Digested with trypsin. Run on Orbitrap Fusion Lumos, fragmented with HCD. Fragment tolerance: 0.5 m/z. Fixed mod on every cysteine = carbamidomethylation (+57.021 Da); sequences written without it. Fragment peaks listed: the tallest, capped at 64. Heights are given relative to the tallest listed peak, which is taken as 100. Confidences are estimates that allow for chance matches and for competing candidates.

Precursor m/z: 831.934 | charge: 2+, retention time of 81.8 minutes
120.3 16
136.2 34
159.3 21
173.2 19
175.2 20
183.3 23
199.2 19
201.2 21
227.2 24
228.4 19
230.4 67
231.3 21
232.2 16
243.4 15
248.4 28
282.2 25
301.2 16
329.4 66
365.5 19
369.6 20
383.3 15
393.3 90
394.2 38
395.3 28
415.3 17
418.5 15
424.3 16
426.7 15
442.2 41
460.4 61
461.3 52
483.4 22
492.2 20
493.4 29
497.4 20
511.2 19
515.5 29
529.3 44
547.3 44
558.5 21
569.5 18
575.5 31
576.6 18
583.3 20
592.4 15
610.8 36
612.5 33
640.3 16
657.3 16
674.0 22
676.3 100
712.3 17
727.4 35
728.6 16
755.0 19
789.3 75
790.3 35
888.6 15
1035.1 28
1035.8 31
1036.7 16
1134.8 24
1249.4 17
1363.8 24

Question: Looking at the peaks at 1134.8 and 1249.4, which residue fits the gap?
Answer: Measured gap 114.6 versus residue mass 115.0: a match to aspartate (D).

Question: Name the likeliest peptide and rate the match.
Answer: LSVNDVFVIEEWGR
Confidence: firm
Alternative assignments: none found

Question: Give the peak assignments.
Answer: 676.3 y5, 789.3 y6, 547.3 y4, 529.3 b5, 790.3 y6 isotope, 1035.8 y8, 282.2 b3-H2O, 1363.8 y11, 1134.8 y9, 201.2 b2, 159.3 imm(W), 175.2 y1, 511.2 b5-H2O, 173.2 a2, 1249.4 y10, 120.3 imm(F), 1036.7 y8 isotope, 888.6 y7

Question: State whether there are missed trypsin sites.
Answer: None were missed.

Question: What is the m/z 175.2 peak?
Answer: m/z 175.2 is identified as y1, representing the last residue (R), charge 1+.

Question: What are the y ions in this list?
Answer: y1, y4, y5, y6, y7, y8, y9, y10 and y11.